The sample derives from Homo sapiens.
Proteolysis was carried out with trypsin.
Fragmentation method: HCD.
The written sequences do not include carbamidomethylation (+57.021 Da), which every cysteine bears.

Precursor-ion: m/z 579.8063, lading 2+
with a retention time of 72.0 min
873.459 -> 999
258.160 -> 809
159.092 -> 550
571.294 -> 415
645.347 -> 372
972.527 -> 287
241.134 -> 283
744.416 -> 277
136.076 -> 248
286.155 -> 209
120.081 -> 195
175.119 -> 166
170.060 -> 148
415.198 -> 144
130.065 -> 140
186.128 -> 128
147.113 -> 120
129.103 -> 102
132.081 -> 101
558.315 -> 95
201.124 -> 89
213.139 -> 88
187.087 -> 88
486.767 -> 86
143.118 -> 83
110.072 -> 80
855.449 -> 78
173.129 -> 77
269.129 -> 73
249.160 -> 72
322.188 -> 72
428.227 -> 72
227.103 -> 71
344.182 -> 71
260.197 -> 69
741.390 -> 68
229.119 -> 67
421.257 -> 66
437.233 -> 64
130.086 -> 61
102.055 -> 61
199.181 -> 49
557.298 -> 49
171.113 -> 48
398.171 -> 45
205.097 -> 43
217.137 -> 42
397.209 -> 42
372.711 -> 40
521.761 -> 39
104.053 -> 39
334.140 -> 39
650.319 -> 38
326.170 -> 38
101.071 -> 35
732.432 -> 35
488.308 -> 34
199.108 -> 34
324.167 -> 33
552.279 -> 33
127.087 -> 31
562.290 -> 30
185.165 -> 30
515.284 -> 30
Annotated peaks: 175.119 y1 +R | 322.188 y2 +F | 421.257 y3 +V | 558.315 y4 +H | 645.347 y5 +S | 744.416 y6 +V | 372.711 y6²⁺ | 873.459 y7 +Q[Deamidated] | 437.233 y7²⁺ | 972.527 y8 +V | 486.767 y8²⁺ | 286.155 b2 +WV | 415.198 b3 +Q[Deamidated] | 855.449 y7-H2O | 428.227 y7-H2O²⁺ | 398.171 b3-NH3 | 258.160 a2 | 571.294 p-NH3²⁺ | 201.124 internal-VQ[Deamidated]-CO | 229.119 internal-VQ[Deamidated] | 324.167 internal-VSH | 110.072 imm H | 120.081 imm F | 159.092 imm W
Interpretation: WVQ[Deamidated]VSHVFR 99%
Modifications: deamidation on Q3; Molecular formula: C55H79N15O13; Matched intensity: 65%; Backbone bonds with an ion: 8 of 8; Precursor neutral mass: 1157.598 Da; Residues the ladder does not order: none